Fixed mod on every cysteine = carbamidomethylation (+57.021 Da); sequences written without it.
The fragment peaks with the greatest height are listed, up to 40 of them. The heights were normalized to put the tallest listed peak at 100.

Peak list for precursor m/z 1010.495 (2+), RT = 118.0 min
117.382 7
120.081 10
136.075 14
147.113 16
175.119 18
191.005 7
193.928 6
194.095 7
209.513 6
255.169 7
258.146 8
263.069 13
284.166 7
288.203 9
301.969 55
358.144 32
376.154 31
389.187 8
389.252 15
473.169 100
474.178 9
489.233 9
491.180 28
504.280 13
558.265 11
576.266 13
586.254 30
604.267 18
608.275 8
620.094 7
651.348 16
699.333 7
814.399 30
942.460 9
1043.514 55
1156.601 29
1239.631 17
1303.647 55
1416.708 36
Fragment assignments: {"y1+": 175.119, "y2+": 288.203, "y3+": 389.252, "y4+": 504.280, "y5+": 651.348, "y6+": 814.399, "y7+": 942.460, "y8+": 1043.514, "y9+": 1156.601, "y10+": 1303.647, "y11+": 1416.708, "b3+": 376.154, "b4+": 491.180, "b5+": 604.267, "y10-CH4SO+": 1239.631, "b3-H2O+": 358.144, "b4-H2O+": 473.169, "b5-H2O+": 586.254, "b6-H2O+": 699.333, "a5+": 576.266, "int(M(+15.99)D)": 263.069, "Imm-F": 120.081, "Imm-Y": 136.075}
Hits:
#1 EVM(+15.99)DLIM(+15.99)ITQYFDTIR: 0.99
Modifications: oxidation on M3 and oxidation on M7
Elemental formula: C89H142N20O29S2
Bonds covered: 13 of 15
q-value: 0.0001
Taxon: Arabidopsis thaliana
Residues whose order the peaks leave open: E1-M3

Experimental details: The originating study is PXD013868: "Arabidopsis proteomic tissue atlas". The sample is from Arabidopsis thaliana. Sample conditions: strain: Columbia-0; genotype: wild type. The proteins were cleaved with trypsin. MS instrument: Q Exactive HF | fragmentation: HCD.